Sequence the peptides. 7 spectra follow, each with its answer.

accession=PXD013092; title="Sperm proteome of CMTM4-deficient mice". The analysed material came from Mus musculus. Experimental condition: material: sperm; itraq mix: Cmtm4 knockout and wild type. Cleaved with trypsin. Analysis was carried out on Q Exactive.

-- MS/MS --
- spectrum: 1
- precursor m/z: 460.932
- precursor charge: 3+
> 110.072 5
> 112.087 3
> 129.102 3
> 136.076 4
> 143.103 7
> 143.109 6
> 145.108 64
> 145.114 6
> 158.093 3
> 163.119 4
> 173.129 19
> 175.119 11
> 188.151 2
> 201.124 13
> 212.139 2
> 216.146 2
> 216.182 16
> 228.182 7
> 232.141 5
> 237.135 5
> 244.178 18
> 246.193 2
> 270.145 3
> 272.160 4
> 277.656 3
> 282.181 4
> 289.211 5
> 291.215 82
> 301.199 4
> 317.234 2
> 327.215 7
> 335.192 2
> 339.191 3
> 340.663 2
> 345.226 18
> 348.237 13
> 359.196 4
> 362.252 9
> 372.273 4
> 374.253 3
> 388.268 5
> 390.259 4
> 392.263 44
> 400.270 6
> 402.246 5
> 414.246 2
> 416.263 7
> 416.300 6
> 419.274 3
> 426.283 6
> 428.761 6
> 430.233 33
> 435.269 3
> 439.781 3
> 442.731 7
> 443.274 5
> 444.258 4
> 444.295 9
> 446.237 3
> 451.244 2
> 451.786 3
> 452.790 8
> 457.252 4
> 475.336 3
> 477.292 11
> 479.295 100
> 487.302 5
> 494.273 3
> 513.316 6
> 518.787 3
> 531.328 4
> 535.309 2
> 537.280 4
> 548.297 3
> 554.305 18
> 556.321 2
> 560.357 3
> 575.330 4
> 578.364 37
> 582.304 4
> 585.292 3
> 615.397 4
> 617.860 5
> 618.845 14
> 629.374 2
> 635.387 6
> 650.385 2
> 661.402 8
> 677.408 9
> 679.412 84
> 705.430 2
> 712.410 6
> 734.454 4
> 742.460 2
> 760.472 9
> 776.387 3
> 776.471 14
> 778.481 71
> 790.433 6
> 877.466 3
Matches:
#1 [+144.1021]-SLAASPRPPQGR | high, 90%
Modifications: an iTRAQ 4-plex tag on the N-terminus; Formula: C56[13C]3H101N20[15N]O17; Calculated monoisotopic mass: 1379.7755 Da; Bonds covered: 8 of 11; Organism: Mus musculus; Precursor neutral mass: 1379.774 Da; Residues whose order the peaks leave open: S5-R7, P9-Q10
Ions assigned: whole tag 145.108; b2 345.226; y5 554.305; y1 175.119; b2-H2O 327.215; b3 416.263; y7-NH3 790.433; b1 232.141; b4 487.302; a3 388.268; y4 457.252; b10²⁺ 575.330; y5-NH3 537.280; y10²⁺ 518.787; y1-NH3 158.093; Imm-R-NH3 112.087; y5²⁺ 277.656; y8-NH3 877.466; b5-H2O 556.321; a2 317.234; b7²⁺ 414.246

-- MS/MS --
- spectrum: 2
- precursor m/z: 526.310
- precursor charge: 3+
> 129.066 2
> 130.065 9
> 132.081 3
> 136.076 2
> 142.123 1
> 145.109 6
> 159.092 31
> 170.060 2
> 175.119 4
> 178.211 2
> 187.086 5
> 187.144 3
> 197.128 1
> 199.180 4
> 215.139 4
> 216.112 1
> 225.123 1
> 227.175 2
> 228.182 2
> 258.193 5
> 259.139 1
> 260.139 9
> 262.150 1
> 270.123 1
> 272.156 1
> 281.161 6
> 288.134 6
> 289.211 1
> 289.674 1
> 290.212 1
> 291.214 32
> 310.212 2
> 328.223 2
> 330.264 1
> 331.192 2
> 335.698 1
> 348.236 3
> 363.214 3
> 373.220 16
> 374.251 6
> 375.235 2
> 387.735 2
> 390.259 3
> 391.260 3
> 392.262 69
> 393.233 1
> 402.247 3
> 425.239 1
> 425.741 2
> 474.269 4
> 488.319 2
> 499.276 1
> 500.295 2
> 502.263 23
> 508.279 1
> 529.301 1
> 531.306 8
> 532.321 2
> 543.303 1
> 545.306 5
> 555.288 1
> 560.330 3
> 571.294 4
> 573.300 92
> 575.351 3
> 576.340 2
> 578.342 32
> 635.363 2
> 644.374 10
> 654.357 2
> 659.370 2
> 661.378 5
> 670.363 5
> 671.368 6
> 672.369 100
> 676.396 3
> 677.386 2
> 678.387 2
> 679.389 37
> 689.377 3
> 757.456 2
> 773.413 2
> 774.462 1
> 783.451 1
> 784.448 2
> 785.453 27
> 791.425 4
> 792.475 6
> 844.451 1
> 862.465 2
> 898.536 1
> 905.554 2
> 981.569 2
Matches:
#1 [+144.1021]-IDEAVLITWTK[+144.1021] | very high, 99%
Modifications: an iTRAQ 4-plex tag on the N-terminus and an iTRAQ 4-plex tag on K11; Formula: C68[13C]6H121N15[15N]2O20; Calculated monoisotopic mass: 1575.9116 Da; Bonds covered: 10 of 10; Organism: Mus musculus; Precursor neutral mass: 1575.908 Da; Residues whose order the peaks leave open: none
Ions assigned: b5 672.369; b4 573.300; y2 392.262; y4 679.389; y1 291.214; y3 578.342; Imm-W 159.092; b6 785.453; b3 502.263; b2 373.220; a5 644.374; int. TW-CO 260.139; y5 792.475; y3-NH3²⁺ 281.161; whole tag 145.109; y2-H2O 374.251; int. TW 288.134; a4 545.306; b1 258.193; y4-H2O 661.378; int. IT 215.139; int. LI-CO 199.180; a3 474.269; y3-H2O 560.330; int. IT-CO 187.144; a6 757.456; y4-H2O²⁺ 331.192; y2-NH3 375.235; int. LIT 328.223; y6 905.554; y5-H2O²⁺ 387.735; int. LI 227.175; int. LIT-H2O 310.212; b5-H2O 654.357; b8-H2O 981.569; b4-H2O 555.288; int. TW-H2O 270.123; y5-H2O 774.462; y3²⁺ 289.674; int. IT-H2O 197.128; b7 898.536

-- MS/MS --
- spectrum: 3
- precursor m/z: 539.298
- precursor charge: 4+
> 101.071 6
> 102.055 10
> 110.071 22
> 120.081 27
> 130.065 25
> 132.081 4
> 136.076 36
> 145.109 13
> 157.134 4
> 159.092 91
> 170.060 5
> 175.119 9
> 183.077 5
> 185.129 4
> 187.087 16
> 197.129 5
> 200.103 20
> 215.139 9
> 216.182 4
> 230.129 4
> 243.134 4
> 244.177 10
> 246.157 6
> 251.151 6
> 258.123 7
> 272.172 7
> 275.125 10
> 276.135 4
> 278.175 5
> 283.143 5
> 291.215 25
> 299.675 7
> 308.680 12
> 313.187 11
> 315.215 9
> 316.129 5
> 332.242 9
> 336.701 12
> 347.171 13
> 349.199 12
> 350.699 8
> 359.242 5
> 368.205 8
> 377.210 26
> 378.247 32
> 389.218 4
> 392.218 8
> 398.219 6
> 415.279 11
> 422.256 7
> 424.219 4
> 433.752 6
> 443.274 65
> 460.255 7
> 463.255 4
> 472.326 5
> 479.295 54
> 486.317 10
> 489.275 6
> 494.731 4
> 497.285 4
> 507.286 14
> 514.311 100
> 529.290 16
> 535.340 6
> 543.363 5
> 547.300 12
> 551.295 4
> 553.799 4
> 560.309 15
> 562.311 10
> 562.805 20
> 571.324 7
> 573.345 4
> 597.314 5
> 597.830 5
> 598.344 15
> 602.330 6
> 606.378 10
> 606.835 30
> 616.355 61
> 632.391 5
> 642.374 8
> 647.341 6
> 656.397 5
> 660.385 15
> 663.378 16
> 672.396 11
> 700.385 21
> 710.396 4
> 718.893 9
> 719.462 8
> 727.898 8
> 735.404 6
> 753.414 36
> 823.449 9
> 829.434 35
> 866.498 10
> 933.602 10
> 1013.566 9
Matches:
#1 [+144.1021]-VAQAWELAQFIHHTSK[+144.1021] | very high, 99%
Modifications: an iTRAQ 4-plex tag on the N-terminus and an iTRAQ 4-plex tag on K16; Formula: C94[13C]6H152N26[15N]2O25; Calculated monoisotopic mass: 2153.1625 Da; Bonds covered: 14 of 15; Organism: Mus musculus; Precursor neutral mass: 2153.163 Da; Residues whose order the peaks leave open: A8-Q9
Ions assigned: b4 514.311; Imm-W 159.092; b3 443.274; y4 616.355; y3 479.295; y5 753.414; b6 829.434; y2 378.247; y9²⁺ 606.835; Imm-F 120.081; y5²⁺ 377.210; y1 291.215; Imm-H 110.071; b5 700.385; int. AQ 200.103; y8-NH3²⁺ 562.805; y10²⁺ 663.378; y4-H2O 598.344; y7²⁺ 507.286; int. AQF 347.171; whole tag 145.109; y4²⁺ 308.680; int. LAQ 313.187; a3 415.279; a5 672.396; y8-H2O²⁺ 562.311; a4 486.317; Imm-E 102.055; y6 866.498; int. HH 275.125; b1 244.177; b2 315.215; int. EL-CO 215.139; y11-H2O²⁺ 718.893; y11²⁺ 727.898; y5-H2O²⁺ 368.205; int. AW 258.123; y4-H2O²⁺ 299.675; int. LAQF 460.255; int. IH 251.151; int. FIH 398.219; y5-H2O 735.404; Imm-Q 101.071; y6²⁺ 433.752; y9-H2O²⁺ 597.830; int. WE 316.129; int. QF 276.135; int. AW-CO 230.129; int. LA-CO 157.134; b4-NH3 497.285; int. EL 243.134; a1 216.182; int. LA 185.129; int. QFI 389.218

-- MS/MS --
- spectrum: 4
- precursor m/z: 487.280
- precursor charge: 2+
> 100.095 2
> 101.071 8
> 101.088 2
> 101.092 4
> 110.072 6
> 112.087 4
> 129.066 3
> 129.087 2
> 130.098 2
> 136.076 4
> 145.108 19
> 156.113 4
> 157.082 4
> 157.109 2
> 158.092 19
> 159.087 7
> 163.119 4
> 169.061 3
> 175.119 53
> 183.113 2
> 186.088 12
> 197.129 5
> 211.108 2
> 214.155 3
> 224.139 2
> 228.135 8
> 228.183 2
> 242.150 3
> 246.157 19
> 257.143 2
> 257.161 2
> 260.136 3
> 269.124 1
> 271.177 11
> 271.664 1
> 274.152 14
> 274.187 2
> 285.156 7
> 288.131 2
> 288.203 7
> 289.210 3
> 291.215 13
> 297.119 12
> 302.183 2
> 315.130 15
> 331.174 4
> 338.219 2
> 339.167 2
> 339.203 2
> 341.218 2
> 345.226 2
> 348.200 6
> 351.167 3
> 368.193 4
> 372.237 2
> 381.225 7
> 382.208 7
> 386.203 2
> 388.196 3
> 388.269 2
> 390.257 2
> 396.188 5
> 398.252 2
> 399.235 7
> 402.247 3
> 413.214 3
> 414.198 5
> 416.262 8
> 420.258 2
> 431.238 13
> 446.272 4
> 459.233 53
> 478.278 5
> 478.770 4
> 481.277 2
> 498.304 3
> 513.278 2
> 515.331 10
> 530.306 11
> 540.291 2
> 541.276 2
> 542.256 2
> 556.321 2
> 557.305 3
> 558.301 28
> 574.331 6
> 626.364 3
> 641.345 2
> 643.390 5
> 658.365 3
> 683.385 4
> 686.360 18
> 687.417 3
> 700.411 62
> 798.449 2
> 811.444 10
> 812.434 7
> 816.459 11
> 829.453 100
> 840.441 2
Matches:
#1 [+144.1021]-EGQVQLR | very high, 99%
Modifications: an iTRAQ 4-plex tag on the N-terminus; Formula: C38[13C]3H72N13[15N]O13; Calculated monoisotopic mass: 972.5474 Da; Bonds covered: 6 of 6; Organism: Mus musculus; Precursor neutral mass: 972.545 Da; Residues whose order the peaks leave open: none
Ions assigned: y6 700.411; b3 459.233; y1 175.119; b4 558.301; whole tag 145.108; y1-NH3 158.092; a1 246.157; b5 686.360; b1 274.152; a3 431.238; int. GQ 186.088; y2-NH3 271.177; a4 530.306; y4 515.331; y3 416.262; int. QV 228.135; Imm-Q 101.071; y2 288.203; y3-NH3 399.235; int. GQV 285.156; y5 643.390; p-H2O²⁺ 478.278; y6-NH3 683.385; b2 331.174; p-NH3²⁺ 478.770; Imm-R-NH3 112.087; y4-NH3 498.304; a5 658.365; int. QL 242.150; int. QL-CO 214.155; int. GQVQ 413.214; y5-NH3 626.364; b4-NH3 541.276; y1-H2O 157.109; y3-H2O 398.252; int. VQL 341.218; b4-H2O 540.291

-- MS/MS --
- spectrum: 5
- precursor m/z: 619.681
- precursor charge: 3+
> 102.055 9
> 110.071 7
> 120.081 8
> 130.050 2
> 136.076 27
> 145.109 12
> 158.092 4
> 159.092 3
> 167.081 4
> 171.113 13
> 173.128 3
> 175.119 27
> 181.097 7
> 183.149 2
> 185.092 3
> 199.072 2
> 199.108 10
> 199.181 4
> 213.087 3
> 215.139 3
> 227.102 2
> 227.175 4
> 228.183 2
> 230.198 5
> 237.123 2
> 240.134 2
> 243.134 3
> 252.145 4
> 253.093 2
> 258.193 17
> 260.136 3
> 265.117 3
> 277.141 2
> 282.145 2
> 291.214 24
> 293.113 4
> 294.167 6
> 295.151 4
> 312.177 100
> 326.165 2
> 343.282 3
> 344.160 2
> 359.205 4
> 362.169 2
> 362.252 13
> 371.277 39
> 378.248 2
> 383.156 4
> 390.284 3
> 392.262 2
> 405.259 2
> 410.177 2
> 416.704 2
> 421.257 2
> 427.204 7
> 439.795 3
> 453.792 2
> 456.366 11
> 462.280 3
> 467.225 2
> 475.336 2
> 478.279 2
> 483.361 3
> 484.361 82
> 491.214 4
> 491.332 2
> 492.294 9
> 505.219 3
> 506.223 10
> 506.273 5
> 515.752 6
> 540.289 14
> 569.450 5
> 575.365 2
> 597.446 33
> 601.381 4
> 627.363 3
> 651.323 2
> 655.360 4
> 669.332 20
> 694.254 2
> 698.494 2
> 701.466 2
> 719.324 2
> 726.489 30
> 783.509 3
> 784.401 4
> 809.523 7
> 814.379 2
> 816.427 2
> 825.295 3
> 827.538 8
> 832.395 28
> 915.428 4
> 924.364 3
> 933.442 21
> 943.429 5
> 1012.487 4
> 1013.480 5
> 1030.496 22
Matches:
#1 [+144.1021]-LILLETPTYELDHR | very high, 99%
Modifications: an iTRAQ 4-plex tag on the N-terminus; Formula: C82[13C]3H137N20[15N]O25; Calculated monoisotopic mass: 1856.0165 Da; Bonds covered: 13 of 13; Organism: Mus musculus; Precursor neutral mass: 1856.021 Da; Residues whose order the peaks leave open: none
Ions assigned: y2 312.177; b3 484.361; b2 371.277; b4 597.446; b5 726.489; y6 832.395; y1 175.119; Imm-Y 136.076; y8 1030.496; y7 933.442; y5 669.332; b1 258.193; y4 540.289; int. TP-CO 171.113; whole tag 145.109; a3 456.366; int. TP 199.108; Imm-E 102.055; b6 827.538; Imm-H 110.071; b6-H2O 809.523; y3 427.204; int. TP-H2O 181.097; y8²⁺ 515.752; y2-H2O 294.167; a4 569.450; a1 230.198; y8-H2O 1012.487; int. IL-CO 199.181; y7-H2O 915.428; int. IL 227.175; int. YE 293.113; y2-NH3 295.151; int. PTYE 491.214; y1-NH3 158.092; int. TY 265.117; a2 343.282; int. LE 243.134; int. LE-CO 215.139; y5-H2O²⁺ 326.165; int. TY-CO 237.123; a5 698.494; y3-NH3 410.177; int. PTY-H2O 344.160; y5-H2O 651.323; y7²⁺ 467.225; y6-H2O 814.379; int. PTYELD 719.324; int. DH 253.093; int. PTY 362.169; y6²⁺ 416.704

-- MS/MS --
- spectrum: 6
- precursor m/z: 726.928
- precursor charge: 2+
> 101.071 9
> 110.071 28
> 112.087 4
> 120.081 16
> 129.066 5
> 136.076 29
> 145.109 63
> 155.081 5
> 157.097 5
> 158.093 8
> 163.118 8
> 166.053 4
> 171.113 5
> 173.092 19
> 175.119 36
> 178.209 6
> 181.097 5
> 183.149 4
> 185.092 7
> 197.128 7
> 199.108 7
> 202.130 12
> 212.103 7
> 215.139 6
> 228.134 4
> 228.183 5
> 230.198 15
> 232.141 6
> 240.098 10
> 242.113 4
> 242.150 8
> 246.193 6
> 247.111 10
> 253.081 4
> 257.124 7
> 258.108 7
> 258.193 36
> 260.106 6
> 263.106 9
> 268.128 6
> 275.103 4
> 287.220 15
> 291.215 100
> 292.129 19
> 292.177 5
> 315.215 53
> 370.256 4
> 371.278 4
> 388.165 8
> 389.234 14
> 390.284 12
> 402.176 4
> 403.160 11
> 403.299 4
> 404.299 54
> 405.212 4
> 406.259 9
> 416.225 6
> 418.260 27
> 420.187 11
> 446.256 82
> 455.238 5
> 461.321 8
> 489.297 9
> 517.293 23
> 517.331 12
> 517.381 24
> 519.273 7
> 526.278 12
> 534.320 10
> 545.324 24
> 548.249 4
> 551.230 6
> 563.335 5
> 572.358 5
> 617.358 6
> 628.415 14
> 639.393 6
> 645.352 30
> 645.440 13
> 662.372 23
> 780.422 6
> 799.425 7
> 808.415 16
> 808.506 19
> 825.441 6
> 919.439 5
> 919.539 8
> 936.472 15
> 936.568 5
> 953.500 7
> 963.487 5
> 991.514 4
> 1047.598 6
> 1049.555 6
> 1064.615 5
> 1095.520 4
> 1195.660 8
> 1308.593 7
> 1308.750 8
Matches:
#1 [+144.1021]-LMQQYQILK[+144.1021] | very high, 99%
Modifications: an iTRAQ 4-plex tag on the N-terminus and an iTRAQ 4-plex tag on K9; Formula: C61[13C]6H113N15[15N]2O16S; Calculated monoisotopic mass: 1451.8414 Da; Bonds covered: 8 of 8; Organism: Mus musculus; Precursor neutral mass: 1451.841 Da; Residues whose order the peaks leave open: none
Ions assigned: y1 291.215; whole tag 145.109; y2 404.299; b1 258.193; b4 645.352; Imm-Y 136.076; y3 517.381; b3 517.293; y5 808.506; b5 808.415; a1 230.198; b6 936.472; b2 389.234; y4-NH3 628.415; y4 645.440; int. QQY 420.187; a3 489.297; Imm-Q 101.071; int. MQQ 388.165; y6-NH3 919.539; y8 1195.660; a5 780.422; a4 617.358; y7-NH3 1047.598; int. MQQY 551.230; b7 1049.555; y7 1064.615; y6 936.568; b6-NH3 919.439; int. YQI 405.212; int. QQYQ 548.249

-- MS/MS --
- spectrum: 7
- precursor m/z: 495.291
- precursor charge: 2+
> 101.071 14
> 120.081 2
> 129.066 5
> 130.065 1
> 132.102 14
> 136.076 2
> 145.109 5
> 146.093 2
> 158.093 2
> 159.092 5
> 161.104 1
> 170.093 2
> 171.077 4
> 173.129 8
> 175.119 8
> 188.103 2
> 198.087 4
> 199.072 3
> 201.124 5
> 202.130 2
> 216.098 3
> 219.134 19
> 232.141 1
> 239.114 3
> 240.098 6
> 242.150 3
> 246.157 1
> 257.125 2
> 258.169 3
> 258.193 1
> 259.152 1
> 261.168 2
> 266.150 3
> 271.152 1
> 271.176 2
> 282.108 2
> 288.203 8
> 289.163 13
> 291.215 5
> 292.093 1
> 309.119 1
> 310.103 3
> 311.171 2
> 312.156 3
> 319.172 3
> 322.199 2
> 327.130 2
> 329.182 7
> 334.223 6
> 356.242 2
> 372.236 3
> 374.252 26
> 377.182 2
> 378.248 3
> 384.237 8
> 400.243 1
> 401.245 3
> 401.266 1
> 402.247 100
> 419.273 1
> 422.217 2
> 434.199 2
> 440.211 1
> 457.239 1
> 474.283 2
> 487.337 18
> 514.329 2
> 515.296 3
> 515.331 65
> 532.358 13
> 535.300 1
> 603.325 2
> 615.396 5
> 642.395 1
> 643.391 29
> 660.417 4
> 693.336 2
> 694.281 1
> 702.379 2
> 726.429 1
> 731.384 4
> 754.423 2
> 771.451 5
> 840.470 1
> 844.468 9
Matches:
#1 [+144.1021]-GSLLQQSL | very high, 99%
Modifications: an iTRAQ 4-plex tag on the N-terminus; Formula: C40[13C]3H76N11[15N]O14; Calculated monoisotopic mass: 988.5675 Da; Bonds covered: 7 of 7; Organism: Mus musculus; Precursor neutral mass: 988.567 Da; Residues whose order the peaks leave open: none
Ions assigned: b3 402.247; b4 515.331; b5 643.391; a3 374.252; y2 219.134; a4 487.337; Imm-Q 101.071; y1 132.102; b2 289.163; b3-H2O 384.237; y3-H2O 329.182; y2-H2O 201.124; b6 771.451; a5 615.396; whole tag 145.109; int. QS-H2O 198.087; int. QS 216.098; int. LQ 242.150; int. QQ 257.125; b1 202.130; a2 261.168; int. QS-CO 188.103; b6-NH3 754.423; b7-H2O 840.470; b2-H2O 271.152; y4-H2O 457.239